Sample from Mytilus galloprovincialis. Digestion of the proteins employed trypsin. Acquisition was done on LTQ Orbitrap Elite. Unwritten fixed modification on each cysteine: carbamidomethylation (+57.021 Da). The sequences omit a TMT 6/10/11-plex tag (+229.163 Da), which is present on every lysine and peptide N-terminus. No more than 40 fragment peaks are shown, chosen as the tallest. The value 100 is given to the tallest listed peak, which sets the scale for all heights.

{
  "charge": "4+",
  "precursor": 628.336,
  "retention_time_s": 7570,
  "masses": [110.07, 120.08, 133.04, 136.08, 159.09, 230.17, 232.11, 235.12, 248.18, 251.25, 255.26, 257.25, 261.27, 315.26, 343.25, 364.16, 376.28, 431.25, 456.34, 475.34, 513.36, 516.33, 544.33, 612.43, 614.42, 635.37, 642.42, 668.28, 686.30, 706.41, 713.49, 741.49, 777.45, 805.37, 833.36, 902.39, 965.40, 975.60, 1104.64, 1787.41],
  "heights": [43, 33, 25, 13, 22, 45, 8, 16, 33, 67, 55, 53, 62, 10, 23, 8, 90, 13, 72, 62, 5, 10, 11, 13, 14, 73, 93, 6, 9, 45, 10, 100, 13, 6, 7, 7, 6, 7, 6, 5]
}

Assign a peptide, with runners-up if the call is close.
LIWVPHEQHGFCAACVK
Match confidence: very strong

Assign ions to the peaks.
m/z 741.49: b4
m/z 642.42: b3
m/z 376.28: y1
m/z 635.37: y3
m/z 456.34: b2
m/z 475.34: y2
m/z 230.17: tag ion
m/z 706.41: y4
m/z 110.07: immonium H
m/z 120.08: immonium F
m/z 133.04: immonium C(cam)
m/z 343.25: b1
m/z 159.09: immonium W
m/z 235.12: int PH
m/z 614.42: a3
m/z 777.45: y5
m/z 315.26: a1
m/z 713.49: a4
m/z 686.30: int PHEQHG
m/z 364.16: int PHE
m/z 975.60: b6
m/z 1104.64: b7

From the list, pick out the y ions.
y1, y2, y3, y4 and y5.

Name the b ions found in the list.
b1, b2, b3, b4, b6 and b7.